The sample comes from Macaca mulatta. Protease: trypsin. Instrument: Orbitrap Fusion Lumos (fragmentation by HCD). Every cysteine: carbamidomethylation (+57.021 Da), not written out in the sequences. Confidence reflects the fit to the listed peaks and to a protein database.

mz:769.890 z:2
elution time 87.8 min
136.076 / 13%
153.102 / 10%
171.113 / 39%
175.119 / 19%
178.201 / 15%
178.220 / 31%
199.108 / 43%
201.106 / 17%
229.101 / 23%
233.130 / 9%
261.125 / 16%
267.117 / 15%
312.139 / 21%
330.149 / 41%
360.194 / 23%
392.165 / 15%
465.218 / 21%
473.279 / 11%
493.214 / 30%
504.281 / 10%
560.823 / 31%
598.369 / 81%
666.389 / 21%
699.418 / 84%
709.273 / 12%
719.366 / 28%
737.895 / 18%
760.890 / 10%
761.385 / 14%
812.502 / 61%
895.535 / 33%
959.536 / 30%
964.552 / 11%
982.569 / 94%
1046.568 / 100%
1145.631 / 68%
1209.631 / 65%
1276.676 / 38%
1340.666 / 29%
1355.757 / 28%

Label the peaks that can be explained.
y_1 +R = 175.119; y_5 = 598.369; y_6 +T = 699.418; y_7 +I = 812.502; y_8 +M[Oxidation] = 959.536; y_9 +S = 1046.568; y_10 +Y = 1209.631; y_11 +M = 1340.666; y_12^2 +P = 719.366; b_2 +TP = 199.108; b_3 +M = 330.149; b_4 +Y = 493.214; y_8-64 = 895.535; y_9-64 = 982.569; y_10-64 = 1145.631; y_11-64 = 1276.676; b_3-18 = 312.139; b_6-18 = 709.273; a_2 = 171.113; a_4 = 465.218; prec-64^2 = 737.895; prec-18^2 = 760.890; internal PM-28 = 201.106; internal PM = 229.101; internal PMY = 392.165; imm(Y) = 136.076; prec-18^2 M+1 = 761.385

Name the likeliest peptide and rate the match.
TPMYSM[Oxidation]ITPNVLR
Match probability: 0.99